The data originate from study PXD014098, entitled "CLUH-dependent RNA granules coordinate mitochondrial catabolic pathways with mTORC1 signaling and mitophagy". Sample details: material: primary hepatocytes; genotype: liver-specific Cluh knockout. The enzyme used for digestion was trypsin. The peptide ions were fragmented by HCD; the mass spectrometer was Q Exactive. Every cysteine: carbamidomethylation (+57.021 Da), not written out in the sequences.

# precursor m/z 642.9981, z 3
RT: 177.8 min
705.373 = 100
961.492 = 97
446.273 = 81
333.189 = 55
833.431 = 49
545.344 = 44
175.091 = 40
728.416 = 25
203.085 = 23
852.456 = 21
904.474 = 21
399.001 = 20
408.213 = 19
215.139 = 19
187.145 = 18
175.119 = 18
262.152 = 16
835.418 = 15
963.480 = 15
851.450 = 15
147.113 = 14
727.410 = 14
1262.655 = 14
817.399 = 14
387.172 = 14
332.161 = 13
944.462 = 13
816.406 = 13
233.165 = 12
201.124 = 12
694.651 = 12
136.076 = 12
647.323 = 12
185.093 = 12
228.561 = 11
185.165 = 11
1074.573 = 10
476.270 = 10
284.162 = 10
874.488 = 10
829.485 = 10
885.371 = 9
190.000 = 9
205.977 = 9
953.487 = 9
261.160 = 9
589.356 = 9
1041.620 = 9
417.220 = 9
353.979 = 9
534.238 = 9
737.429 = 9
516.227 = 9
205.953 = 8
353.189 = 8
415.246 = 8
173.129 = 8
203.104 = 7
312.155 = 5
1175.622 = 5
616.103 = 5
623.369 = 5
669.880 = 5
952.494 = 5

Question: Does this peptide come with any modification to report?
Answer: No, nothing to report.

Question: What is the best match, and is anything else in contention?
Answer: AMTTFLSTLGAQCVIASR
Certainty: secure

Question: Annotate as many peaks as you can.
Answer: y1+ 175.119; y2+ 262.152; y3+ 333.189; y4+ 446.273; y5+ 545.344; y6+ 705.373; y6++ 353.189; y7+ 833.431; y7++ 417.220; y8+ 904.474; y9+ 961.492; y10+ 1074.573; y11+ 1175.622; y12+ 1262.655; b2+ 203.085; y7-NH3+ 816.406; y7-H2O++ 408.213; y9-NH3+ 944.462; b4-H2O+ 387.172; b5-H2O+ 534.238; b6-H2O+ 647.323; a2+ 175.091; internal LS-CO 173.129; internal TT-H2O 185.093; internal TL-CO 187.145; internal LS 201.124; internal TT 203.104; internal TL 215.139; internal FL-CO 233.165; internal FL 261.160

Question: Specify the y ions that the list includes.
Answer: y1, y2, y3, y4, y5, y6, y7, y8, y9, y10, y11 and y12.

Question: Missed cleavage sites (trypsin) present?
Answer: No.

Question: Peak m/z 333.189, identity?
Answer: That peak, m/z 333.189, is y3+: the last 3 residues (ASR), charge 1+.